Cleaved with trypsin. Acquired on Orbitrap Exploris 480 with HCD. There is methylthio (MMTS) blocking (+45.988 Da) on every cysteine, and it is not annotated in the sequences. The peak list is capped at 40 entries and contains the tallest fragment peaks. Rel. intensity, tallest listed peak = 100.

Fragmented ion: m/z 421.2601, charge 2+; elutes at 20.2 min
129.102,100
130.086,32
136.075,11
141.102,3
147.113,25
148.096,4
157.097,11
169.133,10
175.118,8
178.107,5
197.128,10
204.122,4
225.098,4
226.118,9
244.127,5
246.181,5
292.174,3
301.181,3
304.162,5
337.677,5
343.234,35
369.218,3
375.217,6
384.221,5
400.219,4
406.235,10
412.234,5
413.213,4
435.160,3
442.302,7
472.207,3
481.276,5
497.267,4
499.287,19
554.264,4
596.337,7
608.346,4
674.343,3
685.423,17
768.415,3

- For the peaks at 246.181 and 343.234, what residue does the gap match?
  For a gap of 97.053, the match is proline (P), with residue mass 97.053.

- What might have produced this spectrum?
  * GVDKVPVK [almost certain]

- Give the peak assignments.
  129.102 = a2+, 343.234 = y3+, 130.086 = y1-NH3+, 147.113 = y1+, 499.287 = b5+, 685.423 = y6+, 157.097 = b2+, 169.133 = VP-CO internal, 197.128 = VP internal, 596.337 = b6+, 442.302 = y4+, 246.181 = y2+, 481.276 = b5-H2O+, 244.127 = a3+, 400.219 = b4+

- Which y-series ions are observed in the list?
  y1, y2, y3, y4 and y6.